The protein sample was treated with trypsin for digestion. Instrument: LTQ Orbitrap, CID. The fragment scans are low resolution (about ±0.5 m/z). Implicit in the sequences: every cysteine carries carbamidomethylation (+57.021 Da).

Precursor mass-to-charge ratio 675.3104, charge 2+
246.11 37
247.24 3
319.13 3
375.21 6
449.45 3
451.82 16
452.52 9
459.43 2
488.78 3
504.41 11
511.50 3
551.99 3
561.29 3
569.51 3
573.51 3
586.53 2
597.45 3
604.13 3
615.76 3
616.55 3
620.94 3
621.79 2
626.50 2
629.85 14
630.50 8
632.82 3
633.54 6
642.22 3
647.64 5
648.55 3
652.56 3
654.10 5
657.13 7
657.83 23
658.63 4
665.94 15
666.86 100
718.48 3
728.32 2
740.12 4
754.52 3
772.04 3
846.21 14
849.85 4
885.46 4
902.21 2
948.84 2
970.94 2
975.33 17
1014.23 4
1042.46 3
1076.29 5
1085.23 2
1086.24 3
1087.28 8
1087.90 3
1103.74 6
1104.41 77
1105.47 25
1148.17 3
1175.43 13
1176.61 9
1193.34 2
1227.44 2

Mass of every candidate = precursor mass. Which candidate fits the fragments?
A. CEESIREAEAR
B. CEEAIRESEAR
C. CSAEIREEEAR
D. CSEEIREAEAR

CSAEIREEEAR, option C.

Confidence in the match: very strong, 99%
Explained peaks: 246.11 (y2+), 319.13 (b3+), 375.21 (y3+), 451.82 (y7++), 504.41 (y4+), 561.29 (b5+), 665.94 (p-H2O++), 846.21 (b7+), 885.46 (y7-NH3+), 975.33 (b8+), 1087.28 (b9-NH3+), 1104.41 (b9+), 1105.47 (b9+ isotope), 1175.43 (b10+), 1176.61 (b10+ isotope)